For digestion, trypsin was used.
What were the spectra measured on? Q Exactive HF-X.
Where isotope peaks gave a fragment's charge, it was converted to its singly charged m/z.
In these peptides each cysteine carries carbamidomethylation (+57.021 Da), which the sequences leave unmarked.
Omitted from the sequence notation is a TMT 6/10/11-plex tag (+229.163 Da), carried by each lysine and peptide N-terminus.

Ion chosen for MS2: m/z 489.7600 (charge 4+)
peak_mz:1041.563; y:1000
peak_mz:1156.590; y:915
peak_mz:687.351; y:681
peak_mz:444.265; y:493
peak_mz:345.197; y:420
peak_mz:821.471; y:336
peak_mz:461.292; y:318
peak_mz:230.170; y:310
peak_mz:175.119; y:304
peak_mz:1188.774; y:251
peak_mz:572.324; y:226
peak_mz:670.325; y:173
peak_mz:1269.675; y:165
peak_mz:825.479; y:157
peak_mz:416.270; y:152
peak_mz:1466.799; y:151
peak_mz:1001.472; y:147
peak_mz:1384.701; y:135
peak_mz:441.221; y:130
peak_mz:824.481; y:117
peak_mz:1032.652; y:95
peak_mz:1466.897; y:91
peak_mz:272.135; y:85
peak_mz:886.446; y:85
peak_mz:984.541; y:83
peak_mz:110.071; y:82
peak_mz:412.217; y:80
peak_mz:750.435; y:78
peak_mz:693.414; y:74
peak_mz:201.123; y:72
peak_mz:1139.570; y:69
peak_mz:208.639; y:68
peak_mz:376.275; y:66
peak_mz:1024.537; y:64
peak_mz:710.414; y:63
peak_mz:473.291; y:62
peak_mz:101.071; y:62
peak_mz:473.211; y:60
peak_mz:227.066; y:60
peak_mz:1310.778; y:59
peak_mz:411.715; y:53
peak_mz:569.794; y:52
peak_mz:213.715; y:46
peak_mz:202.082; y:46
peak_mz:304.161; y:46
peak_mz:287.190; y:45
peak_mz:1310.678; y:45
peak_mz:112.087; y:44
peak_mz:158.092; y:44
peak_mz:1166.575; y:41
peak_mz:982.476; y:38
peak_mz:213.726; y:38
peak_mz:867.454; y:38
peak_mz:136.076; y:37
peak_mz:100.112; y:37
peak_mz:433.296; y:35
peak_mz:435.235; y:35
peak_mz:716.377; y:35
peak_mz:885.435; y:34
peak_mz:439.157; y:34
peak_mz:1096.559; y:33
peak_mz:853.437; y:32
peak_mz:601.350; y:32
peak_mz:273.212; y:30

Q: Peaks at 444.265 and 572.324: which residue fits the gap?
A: Delta = 128.059; match: glutamine (Q) (residue mass 128.059).

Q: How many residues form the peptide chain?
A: 13 amino acid residues.

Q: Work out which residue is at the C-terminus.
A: That is arginine (R).

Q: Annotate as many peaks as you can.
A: 175.119 (y1); 304.161 (y2); 441.221 (y3); 984.541 (y6); 1041.563 (y7); 1156.590 (y8); 1269.675 (y9); 1384.701 (y10); 345.197 (b1); 444.265 (b2); 572.324 (b3); 687.351 (b4); 158.092 (y1-NH3); 1024.537 (y7-NH3); 1139.570 (y8-NH3); 569.794 (y8-H2O^2+); 670.325 (b4-NH3); 416.270 (a2); 601.350 (internal GGKE); 101.071 (imm(Q)); 110.071 (imm(H)); 112.087 (imm(R-NH3)); 230.170 (intact tag)

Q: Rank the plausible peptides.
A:
- DVQDLDGGKEHER, probability 99%